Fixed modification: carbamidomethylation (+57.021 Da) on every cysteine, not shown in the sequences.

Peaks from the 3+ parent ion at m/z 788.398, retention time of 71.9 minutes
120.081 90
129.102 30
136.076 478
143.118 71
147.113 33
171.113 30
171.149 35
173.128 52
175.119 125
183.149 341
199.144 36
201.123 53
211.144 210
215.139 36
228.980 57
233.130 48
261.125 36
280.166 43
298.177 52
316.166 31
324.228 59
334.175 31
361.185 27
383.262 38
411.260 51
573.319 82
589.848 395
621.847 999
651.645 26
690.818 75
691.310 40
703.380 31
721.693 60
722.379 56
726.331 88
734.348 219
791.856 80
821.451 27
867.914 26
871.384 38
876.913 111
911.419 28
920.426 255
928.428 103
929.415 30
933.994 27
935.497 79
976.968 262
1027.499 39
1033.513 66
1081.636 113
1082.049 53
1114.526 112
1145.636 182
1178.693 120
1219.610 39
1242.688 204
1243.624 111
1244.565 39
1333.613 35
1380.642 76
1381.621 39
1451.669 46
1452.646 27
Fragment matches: 175.12: y1, 361.19: y3, 734.35: y6, 928.43: y8, 1027.50: y9, 1114.53: y10, 1380.64: y12, 690.82: y12 2+, 1451.67: y13, 726.33: y13 2+, 791.86: y14 2+, 876.91: y16 2+, 920.43: y17 2+, 976.97: y18 2+, 1033.51: y19 2+, 1082.05: y20 2+, 721.69: y20 3+, 201.12: b2, 298.18: b3, 411.26: b4, 867.91: y16-H2O 2+, 911.42: y17-H2O 2+, 280.17: b3-H2O, 173.13: a2, 324.23: PIL internal, 120.08: F immonium
Sequence: LSPILSGIMAHESVGHPFEADR
Probability correct: 99%
Theoretical neutral mass: 2362.1740 Da
Explained intensity: 34%
Bond coverage: 14 of 21
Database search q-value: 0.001
Precursor neutral mass: 2362.172 Da

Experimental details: Conditions of this sample: organism: Metallosphaera javensis; material: whole cells; treatment: none (host monoculture). The protein sample was treated with trypsin for digestion. Acquisition details: instrument Orbitrap Exploris 480, fragmentation HCD.